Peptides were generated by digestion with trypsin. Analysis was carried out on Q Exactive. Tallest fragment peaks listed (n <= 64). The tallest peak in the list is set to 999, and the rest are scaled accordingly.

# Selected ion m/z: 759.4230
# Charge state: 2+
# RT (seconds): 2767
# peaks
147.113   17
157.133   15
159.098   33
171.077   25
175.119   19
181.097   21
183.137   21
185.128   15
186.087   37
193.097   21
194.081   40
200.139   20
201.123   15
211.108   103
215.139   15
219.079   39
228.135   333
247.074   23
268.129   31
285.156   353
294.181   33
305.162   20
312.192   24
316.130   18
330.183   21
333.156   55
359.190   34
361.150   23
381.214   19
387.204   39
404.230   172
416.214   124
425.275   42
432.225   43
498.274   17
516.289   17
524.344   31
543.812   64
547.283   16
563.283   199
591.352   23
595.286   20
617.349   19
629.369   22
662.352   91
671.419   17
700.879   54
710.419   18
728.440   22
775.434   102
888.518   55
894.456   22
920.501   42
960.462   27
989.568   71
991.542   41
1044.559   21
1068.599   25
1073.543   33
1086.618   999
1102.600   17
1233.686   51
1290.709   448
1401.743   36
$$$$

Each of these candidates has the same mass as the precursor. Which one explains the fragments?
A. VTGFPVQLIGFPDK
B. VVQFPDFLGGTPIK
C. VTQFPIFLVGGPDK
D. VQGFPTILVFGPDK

It is D, VQGFPTILVFGPDK. The number of matched b and y ions is 4 for A, 2 for B, 4 for C and 16 for D.

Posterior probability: 0.99
Peaks accounted for: 147.113 -> y1, 186.087 -> internal-QG, 200.139 -> a2, 211.108 -> b2-NH3, 215.139 -> internal-TI, 228.135 -> b2, 268.129 -> b3-NH3, 285.156 -> b3, 294.181 -> internal-PTI-H2O, 312.192 -> internal-PTI, 333.156 -> internal-QGF, 359.190 -> y3, 404.230 -> a4, 416.214 -> y4, 425.275 -> internal-PTIL, 432.225 -> b4, 524.344 -> internal-PTILV, 543.812 -> y10²⁺, 563.283 -> y5, 617.349 -> y11²⁺, 662.352 -> y6, 700.879 -> y13-H2O²⁺, 775.434 -> y7, 888.518 -> y8, 989.568 -> y9, 1068.599 -> y10-H2O, 1086.618 -> y10, 1233.686 -> y11, 1290.709 -> y12, 1401.743 -> y13-NH3